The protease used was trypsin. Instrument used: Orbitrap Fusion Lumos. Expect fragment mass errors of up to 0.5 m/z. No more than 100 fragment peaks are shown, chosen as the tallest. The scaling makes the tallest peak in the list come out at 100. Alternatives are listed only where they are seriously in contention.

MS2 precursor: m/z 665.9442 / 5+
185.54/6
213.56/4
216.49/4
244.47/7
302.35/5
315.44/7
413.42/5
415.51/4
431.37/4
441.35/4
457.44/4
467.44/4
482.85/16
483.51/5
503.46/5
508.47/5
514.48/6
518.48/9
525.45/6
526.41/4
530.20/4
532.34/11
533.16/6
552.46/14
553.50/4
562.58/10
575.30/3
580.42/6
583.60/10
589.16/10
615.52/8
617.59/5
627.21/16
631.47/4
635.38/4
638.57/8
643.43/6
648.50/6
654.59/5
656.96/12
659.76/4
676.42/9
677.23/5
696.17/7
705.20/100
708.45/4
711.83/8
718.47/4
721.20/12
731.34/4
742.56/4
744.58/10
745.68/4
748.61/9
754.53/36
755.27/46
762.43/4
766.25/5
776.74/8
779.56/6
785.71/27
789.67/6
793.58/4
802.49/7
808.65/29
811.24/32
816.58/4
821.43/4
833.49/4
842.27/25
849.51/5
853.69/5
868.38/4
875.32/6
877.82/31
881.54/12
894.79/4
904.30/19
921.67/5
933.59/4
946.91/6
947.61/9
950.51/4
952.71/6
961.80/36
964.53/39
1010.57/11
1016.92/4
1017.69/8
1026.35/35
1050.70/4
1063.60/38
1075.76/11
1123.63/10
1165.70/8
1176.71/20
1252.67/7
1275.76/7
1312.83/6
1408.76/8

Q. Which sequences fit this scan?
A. IETHAPVTDVLVEDGEIVGVEIEHETGPGKR (high, 99%)

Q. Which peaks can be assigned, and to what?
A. {"441.35": "y(8) 2+", "457.44": "y(4)", "482.85": "b(9) 2+", "514.48": "y(5)", "532.34": "b(10) 2+", "552.46": "b(5)", "553.50": "b(5) M+1", "562.58": "y(10) 2+", "589.16": "b(11) 2+", "615.52": "y(6)", "627.21": "y(11) 2+", "631.47": "b(6)-H2O", "676.42": "y(12) 2+", "705.20": "y(13) 2+", "744.58": "y(7)", "745.68": "y(7) M+1", "748.61": "b(7)", "754.53": "y(14) 2+", "755.27": "y(21) 3+", "811.24": "y(15) 2+", "849.51": "b(8)", "881.54": "y(8)", "904.30": "y(17) 2+", "961.80": "y(18) 2+", "964.53": "b(9)", "1010.57": "y(9)", "1026.35": "y(19) 2+", "1063.60": "b(10)", "1075.76": "y(20) 2+", "1123.63": "y(10)", "1176.71": "b(11)", "1252.67": "y(11)", "1275.76": "b(12)", "1408.76": "y(13)"}

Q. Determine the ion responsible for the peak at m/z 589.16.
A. The ion b(11) 2+ gives the peak at m/z 589.16; it corresponds to the first 11 residues (IETHAPVTDVL), charge 2+.